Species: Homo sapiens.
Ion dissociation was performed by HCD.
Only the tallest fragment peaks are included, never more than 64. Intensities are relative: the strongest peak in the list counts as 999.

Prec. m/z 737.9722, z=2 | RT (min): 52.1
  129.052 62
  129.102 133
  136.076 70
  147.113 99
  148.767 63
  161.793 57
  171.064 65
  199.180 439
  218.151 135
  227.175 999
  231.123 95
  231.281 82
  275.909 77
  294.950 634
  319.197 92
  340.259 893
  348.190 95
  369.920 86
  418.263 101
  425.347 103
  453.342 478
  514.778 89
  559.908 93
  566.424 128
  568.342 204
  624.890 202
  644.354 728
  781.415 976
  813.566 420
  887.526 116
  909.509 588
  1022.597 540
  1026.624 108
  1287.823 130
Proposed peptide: LLLLLKHPEVTAK
Confidence in the match: near certain
Precursor error: +1.1 ppm
Explained intensity: 79%
Cleavages seen: 10 of 12
Precursor neutral mass: 1473.930 Da
Residues the ladder does not order: P8-E9
Peak annotations: b2 = 227.175 | y7 = 781.415 | b3 = 340.259 | y6 = 644.354 | y8 = 909.509 | y9 = 1022.597 | b4 = 453.342 | a2 = 199.180 | b7-H2O = 813.566 | y10^2 = 568.342 | y11^2 = 624.890 | y2 = 218.151 | y1-H2O = 129.102 | b5 = 566.424 | a4 = 425.347 | y4 = 418.263 | y1 = 147.113 | y3 = 319.197